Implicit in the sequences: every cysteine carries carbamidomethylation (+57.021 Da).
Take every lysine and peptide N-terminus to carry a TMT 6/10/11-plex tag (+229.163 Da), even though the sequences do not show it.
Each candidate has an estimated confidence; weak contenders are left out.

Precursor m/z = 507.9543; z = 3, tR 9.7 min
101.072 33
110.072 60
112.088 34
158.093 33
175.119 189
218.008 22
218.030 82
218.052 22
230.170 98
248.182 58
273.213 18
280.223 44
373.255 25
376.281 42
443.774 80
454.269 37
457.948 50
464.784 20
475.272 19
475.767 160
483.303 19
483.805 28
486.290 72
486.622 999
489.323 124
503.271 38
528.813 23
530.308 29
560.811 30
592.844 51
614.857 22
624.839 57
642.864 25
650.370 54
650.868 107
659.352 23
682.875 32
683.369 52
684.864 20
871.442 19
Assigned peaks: y1 175.12, y4 530.31, y5 659.35, b5++ 560.81, b6++ 624.84, y1-NH3 158.09, precursor-CH4SO+++ 486.62, imm Q 101.07, imm R-NH3 112.09, intact tag 230.17
Rank 1: KM[+15.9949]EEQQVR - 90%
PTMs: oxidation on M2
Mass error: +1.6 ppm
Explained intensity: 52%
Backbone bonds with an ion: 5 of 7
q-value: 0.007
From protein: Structural maintenance of chromosomes protein 6 (Smc6, D4AB26)
Location: 316-323
Protein's organism: Rattus norvegicus
Observed mass: 1520.841 Da
Order not shown by the fragments: K1-E3

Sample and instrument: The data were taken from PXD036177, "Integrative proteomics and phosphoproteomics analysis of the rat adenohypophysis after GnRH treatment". The sample material stems from Rattus norvegicus. Recorded for this sample: material: adenohypophysis; multiplexed conditions: negative control and GnRH (gonadorelin) treated. Cleaved with trypsin. The mass spectrometer used was Q Exactive HF, with HCD as the fragmentation method.